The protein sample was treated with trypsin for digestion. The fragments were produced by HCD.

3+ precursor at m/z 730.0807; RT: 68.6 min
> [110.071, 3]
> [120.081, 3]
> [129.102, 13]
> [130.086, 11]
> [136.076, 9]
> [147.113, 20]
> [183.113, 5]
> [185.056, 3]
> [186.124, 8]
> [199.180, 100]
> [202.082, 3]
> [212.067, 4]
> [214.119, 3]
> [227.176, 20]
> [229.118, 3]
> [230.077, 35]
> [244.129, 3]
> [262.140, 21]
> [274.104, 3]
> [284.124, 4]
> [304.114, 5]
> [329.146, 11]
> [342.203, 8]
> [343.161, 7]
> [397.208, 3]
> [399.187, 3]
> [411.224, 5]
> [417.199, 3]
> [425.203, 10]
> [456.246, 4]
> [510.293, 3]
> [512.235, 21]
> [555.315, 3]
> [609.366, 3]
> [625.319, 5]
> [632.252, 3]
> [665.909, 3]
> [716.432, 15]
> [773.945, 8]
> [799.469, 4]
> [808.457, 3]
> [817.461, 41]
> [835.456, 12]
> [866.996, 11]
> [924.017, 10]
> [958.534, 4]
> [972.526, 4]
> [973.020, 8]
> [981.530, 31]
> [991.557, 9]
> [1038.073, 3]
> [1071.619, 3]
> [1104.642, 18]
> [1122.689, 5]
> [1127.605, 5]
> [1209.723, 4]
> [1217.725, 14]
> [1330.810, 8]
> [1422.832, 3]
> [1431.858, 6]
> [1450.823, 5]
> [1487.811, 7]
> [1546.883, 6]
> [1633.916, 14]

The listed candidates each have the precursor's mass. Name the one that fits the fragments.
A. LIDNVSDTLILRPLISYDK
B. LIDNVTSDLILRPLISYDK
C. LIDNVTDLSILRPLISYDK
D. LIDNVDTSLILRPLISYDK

A fits best.

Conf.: 99%
Fragment annotation: 147.11 = y1, 262.14 = y2, 425.20 = y3, 512.24 = y4, 625.32 = y5, 835.46 = y7, 991.56 = y8, 1104.64 = y9, 1217.73 = y10, 609.37 = y10^2, 1330.81 = y11, 665.91 = y11^2, 1431.86 = y12, 716.43 = y12^2, 1546.88 = y13, 773.95 = y13^2, 1633.92 = y14, 817.46 = y14^2, 867.00 = y15^2, 924.02 = y16^2, 981.53 = y17^2, 1038.07 = y18^2, 227.18 = b2, 342.20 = b3, 456.25 = b4, 555.32 = b5, 1450.82 = b13, 129.10 = y1-H2O, 130.09 = y1-NH3, 244.13 = y2-H2O, 808.46 = y14-H2O^2, 972.53 = y17-H2O^2, 973.02 = y17-NH3^2, 199.18 = a2, 1422.83 = a13, 186.12 = internal NV-CO, 202.08 = internal DN-CO, 214.12 = internal NV, 229.12 = internal ID, 230.08 = internal DN, 304.11 = internal SDT, 329.15 = internal DNV, 343.16 = internal IDN, 417.20 = internal SDTL, 136.08 = imm(Y)